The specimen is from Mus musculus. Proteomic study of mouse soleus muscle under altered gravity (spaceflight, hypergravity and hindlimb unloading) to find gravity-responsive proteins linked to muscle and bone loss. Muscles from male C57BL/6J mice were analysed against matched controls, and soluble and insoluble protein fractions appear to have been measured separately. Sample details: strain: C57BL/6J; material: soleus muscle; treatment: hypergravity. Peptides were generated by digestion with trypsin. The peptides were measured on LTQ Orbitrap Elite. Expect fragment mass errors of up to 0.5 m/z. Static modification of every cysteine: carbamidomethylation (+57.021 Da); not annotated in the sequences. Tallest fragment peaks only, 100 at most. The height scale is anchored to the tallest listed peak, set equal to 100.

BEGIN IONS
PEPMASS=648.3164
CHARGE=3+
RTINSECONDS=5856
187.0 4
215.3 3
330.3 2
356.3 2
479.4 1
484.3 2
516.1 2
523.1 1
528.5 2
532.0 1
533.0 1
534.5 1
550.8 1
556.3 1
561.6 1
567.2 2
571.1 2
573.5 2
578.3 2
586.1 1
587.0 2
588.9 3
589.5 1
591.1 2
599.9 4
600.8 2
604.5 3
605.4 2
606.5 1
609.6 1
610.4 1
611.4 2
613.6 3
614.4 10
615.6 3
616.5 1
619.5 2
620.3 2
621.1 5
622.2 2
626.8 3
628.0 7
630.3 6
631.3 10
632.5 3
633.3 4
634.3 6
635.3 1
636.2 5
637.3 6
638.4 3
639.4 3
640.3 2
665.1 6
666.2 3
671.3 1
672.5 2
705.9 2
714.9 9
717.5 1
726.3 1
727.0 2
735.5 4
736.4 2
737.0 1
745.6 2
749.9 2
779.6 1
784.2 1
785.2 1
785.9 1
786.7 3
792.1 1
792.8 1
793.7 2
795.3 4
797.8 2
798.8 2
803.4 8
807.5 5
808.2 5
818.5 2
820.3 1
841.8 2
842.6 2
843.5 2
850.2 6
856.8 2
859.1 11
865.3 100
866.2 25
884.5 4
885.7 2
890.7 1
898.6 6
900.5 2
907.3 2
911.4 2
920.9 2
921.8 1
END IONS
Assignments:
865.3 y14^2+
614.4 y5
807.5 y13^2+
615.6 y5 isotope
215.3 b2
516.1 b4
Proposed peptide: TIDWVSFVEVMPQNQK with a sodium ion in place of a proton (+21.982 Da) (unlocalised) (strong, 85%) / something else (very weak, 15%)
Protein: ATP synthase peripheral stalk subunit d, mitochondrial (Atp5pd, Q9DCX2); Residues: 10-25